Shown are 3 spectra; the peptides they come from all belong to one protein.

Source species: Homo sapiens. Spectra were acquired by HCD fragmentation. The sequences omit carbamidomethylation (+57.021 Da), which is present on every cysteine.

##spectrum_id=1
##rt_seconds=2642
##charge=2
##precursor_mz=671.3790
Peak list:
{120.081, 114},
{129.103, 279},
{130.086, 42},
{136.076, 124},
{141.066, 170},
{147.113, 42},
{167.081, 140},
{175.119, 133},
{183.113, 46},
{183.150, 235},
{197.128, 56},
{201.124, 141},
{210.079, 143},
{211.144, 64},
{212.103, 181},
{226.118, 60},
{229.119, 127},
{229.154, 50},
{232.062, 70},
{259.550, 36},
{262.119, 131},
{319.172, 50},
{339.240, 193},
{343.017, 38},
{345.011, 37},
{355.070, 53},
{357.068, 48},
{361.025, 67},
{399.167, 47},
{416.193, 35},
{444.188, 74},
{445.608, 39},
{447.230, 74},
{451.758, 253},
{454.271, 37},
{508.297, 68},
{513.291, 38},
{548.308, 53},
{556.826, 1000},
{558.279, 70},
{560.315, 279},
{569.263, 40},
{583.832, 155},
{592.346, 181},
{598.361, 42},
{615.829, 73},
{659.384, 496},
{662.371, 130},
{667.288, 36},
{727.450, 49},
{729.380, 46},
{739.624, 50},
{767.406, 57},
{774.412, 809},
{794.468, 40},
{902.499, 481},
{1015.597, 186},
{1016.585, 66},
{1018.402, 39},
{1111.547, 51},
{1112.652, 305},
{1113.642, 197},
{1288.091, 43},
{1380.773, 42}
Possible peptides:
1) GTAPLKDVLQGSR | high
Marked peaks:
m/z 141.066: b2-H2O
m/z 175.119: y1
m/z 183.150: internal PL-CO
m/z 211.144: internal PL
m/z 212.103: b3-H2O
m/z 319.172: y3
m/z 339.240: internal PLK
m/z 447.230: y4
m/z 451.758: y8++
m/z 508.297: y9++
m/z 548.308: y10-NH3++
m/z 556.826: y10++
m/z 560.315: y5
m/z 583.832: y11-NH3++
m/z 592.346: y11++
m/z 659.384: y6
m/z 662.371: parent-H2O++
m/z 774.412: y7
m/z 902.499: y8
m/z 1015.597: y9
m/z 1112.652: y10

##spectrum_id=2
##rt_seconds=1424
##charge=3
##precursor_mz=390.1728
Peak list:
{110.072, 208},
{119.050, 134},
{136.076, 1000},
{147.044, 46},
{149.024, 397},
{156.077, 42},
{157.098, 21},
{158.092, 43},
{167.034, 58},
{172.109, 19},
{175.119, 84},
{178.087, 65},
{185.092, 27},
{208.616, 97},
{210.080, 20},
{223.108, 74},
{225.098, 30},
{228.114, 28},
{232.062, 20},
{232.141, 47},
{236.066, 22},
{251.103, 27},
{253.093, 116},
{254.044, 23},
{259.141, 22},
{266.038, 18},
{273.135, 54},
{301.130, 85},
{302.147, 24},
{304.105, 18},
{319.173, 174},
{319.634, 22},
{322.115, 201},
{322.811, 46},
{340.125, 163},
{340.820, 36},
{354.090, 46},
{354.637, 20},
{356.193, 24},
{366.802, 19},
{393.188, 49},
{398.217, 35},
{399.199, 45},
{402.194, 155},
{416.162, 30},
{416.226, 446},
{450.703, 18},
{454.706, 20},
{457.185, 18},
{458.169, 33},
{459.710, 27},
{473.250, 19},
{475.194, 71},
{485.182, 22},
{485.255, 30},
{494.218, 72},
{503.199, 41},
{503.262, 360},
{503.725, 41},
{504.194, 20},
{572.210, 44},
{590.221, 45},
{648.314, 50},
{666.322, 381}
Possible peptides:
1) YSDHYSPSGR | high
Marked peaks:
m/z 110.072: immonium H
m/z 136.076: immonium Y
m/z 157.098: internal SP-CO
m/z 158.092: y1-NH3
m/z 175.119: y1
m/z 185.092: internal SP
m/z 208.616: y4++
m/z 223.108: a2
m/z 225.098: internal DH-CO
m/z 232.141: y2
m/z 251.103: b2
m/z 253.093: internal DH
m/z 273.135: internal HY-CO
m/z 301.130: internal HY
m/z 302.147: y3-NH3
m/z 319.173: y3
m/z 322.115: internal SDH-H2O
m/z 340.125: internal SDH
m/z 393.188: y7-H2O++
m/z 398.217: y4-H2O
m/z 399.199: y4-NH3
m/z 402.194: y7++
m/z 416.226: y4
m/z 450.703: y8-H2O++
m/z 459.710: y8++
m/z 485.182: b4-H2O
m/z 494.218: y9-H2O++
m/z 503.262: y5
m/z 648.314: y6-H2O
m/z 666.322: y6

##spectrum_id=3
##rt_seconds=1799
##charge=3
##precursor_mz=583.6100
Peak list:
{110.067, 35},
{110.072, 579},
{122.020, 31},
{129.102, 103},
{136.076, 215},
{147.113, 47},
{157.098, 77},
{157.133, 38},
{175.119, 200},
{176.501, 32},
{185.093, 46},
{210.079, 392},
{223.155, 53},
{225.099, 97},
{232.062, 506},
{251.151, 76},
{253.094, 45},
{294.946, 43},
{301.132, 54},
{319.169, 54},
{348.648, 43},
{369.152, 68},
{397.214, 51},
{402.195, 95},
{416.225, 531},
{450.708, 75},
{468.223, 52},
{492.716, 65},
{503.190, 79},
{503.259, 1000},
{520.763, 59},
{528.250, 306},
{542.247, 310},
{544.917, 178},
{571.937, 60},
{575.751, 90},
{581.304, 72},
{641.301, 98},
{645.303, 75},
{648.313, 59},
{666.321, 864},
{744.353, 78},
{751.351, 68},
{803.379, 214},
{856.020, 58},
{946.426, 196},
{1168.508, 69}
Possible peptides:
1) VGSSHLYSDHYSPSGR | fairly high
Marked peaks:
m/z 110.072: immonium H
m/z 129.102: a2
m/z 136.076: immonium Y
m/z 157.098: b2
m/z 175.119: y1
m/z 185.093: internal SP
m/z 223.155: internal HL-CO
m/z 225.099: internal SH
m/z 251.151: internal HL
m/z 253.094: internal DH
m/z 301.132: internal HY
m/z 319.169: y3
m/z 369.152: internal GSSH
m/z 402.195: y7++
m/z 416.225: y4
m/z 450.708: y8-H2O++
m/z 468.223: b5
m/z 503.190: internal YSDH
m/z 503.259: y5
m/z 542.247: b10++
m/z 575.751: y10-H2O++
m/z 581.304: b6
m/z 641.301: y11++
m/z 648.313: y6-H2O
m/z 666.321: y6
m/z 803.379: y7
m/z 946.426: b9
m/z 1168.508: y10

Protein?
Transmembrane protease serine 12 (TMPRSS12, Q86WS5).

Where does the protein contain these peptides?
VGSSHLYSDHYSPSGR (13-28), YSDHYSPSGR (19-28), GTAPLKDVLQGSR (65-77).

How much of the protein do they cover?
The covered part amounts to 29 of 348 residues (8%).